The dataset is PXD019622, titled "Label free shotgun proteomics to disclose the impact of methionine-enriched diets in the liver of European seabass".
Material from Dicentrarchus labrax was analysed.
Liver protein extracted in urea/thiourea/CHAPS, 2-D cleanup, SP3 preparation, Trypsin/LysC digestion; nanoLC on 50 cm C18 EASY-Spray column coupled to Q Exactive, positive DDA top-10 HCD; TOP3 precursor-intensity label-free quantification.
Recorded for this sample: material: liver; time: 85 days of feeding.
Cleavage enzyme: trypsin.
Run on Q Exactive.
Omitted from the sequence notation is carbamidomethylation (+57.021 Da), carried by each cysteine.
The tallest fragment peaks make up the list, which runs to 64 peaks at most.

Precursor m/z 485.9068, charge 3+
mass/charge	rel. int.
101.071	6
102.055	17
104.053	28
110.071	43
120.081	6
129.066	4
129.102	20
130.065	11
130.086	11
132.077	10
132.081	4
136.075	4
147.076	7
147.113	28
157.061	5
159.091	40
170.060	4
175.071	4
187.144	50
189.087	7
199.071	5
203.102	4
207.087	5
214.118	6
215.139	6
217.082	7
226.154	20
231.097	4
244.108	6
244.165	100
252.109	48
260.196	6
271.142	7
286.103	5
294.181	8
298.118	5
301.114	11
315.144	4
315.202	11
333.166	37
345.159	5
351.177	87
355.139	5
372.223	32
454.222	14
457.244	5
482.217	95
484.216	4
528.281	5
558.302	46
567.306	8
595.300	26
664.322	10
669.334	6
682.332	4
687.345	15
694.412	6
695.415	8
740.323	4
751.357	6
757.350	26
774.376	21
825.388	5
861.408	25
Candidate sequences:
  HNVMISSEWGAPK - very high
PTMs: none
Elemental formula: C64H98N18O19S
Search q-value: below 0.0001
Organism: Dicentrarchus labrax
Order taken from the database: H1-N2
Labelled peaks: 101.071: int. GA-CO, 102.055: imm. E, 104.053: imm. M, 110.071: imm. H, 129.066: int. GA, 129.102: y_1-H2O+, 130.086: y_1-NH3+, 147.076: int. SS-CO, 147.113: y_1+, 157.061: int. SS-H2O, 159.091: imm. W, 175.071: int. SS, 189.087: int. SE-CO, 199.071: int. SE-H2O, 214.118: int. NV, 217.082: int. SE, 226.154: y_2-H2O+, 244.108: int. WG, 244.165: y_2+, 252.109: b_2+, 271.142: y_5-NH3++, 315.144: int. WGA, 315.202: y_3+, 333.166: b_3-H2O+, 345.159: int. NVM, 351.177: b_3+, 372.223: y_4+, 454.222: a_4+, 482.217: b_4+, 558.302: y_5+, 567.306: a_5+, 595.300: b_5+, 664.322: b_6-H2O+, 669.334: y_6-H2O+, 682.332: b_6+, 687.345: y_6+, 751.357: b_7-H2O+, 757.350: y_7-NH3+, 774.376: y_7+, 861.408: y_8+